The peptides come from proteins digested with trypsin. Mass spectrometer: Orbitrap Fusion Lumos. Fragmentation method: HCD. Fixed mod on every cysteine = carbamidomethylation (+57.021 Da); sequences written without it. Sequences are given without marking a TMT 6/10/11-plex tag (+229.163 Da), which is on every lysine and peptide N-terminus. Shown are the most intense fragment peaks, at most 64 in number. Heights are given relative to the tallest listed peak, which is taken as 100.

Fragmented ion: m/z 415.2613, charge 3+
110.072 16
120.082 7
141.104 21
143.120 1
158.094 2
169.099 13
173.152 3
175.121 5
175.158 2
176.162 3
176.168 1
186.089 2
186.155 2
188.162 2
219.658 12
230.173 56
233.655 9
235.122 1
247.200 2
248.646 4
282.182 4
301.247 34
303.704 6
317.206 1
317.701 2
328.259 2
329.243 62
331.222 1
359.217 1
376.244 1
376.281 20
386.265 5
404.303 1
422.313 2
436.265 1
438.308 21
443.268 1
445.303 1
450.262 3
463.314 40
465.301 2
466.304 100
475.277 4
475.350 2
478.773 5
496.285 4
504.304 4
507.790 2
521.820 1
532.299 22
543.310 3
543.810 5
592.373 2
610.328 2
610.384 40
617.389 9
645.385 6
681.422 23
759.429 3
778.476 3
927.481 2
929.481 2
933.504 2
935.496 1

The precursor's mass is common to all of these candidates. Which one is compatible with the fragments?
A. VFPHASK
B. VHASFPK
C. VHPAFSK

Option C, VHPAFSK.

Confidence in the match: almost certain, 99%
Annotated peaks: 376.28 y1+; 463.31 y2+; 610.38 y3+; 681.42 y4+; 778.48 y5+; 329.24 b1+; 466.30 b2+; 233.66 b2++; 282.18 b3++; 317.70 b4++; 445.30 y2-H2O+; 592.37 y3-H2O+; 301.25 a1+; 438.31 a2+; 141.10 internal PA-CO; 169.10 internal PA; 235.12 internal HP; 110.07 imm H; 120.08 imm F; 230.17 intact tag